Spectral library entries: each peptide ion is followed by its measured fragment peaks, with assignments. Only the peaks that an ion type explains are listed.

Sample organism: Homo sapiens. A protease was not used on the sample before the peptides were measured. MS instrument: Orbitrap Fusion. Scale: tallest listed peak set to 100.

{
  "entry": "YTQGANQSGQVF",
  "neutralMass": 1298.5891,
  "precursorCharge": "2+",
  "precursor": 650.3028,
  "masses": [101.0707, 120.0804, 136.0754, 166.0859, 186.0871, 228.1352, 243.1088, 265.1185, 265.1545, 273.1197, 371.1671, 372.1870, 521.2356, 537.2690, 635.2753, 641.2980, 641.7904, 763.3339, 779.3669, 1018.4224, 1035.4490, 1117.4980, 1134.5166],
  "heights": [9, 12, 10, 21, 7, 7, 8, 4, 24, 5, 4, 4, 24, 5, 11, 6, 22, 11, 19, 17, 64, 11, 100],
  "annotation": ["immonium Q", "immonium F", "immonium Y", "y1", "QG internal", "QV internal", "NQ internal", "b2", "y2", "QSG internal", "QGAN internal", "SGQV internal", "b5", "y5", "b6", "precursor-H2O²⁺", "precursor-NH3²⁺", "b7", "y7", "b10-NH3", "b10", "b11-NH3", "b11"]
}
Assignment confidence: secure, 99%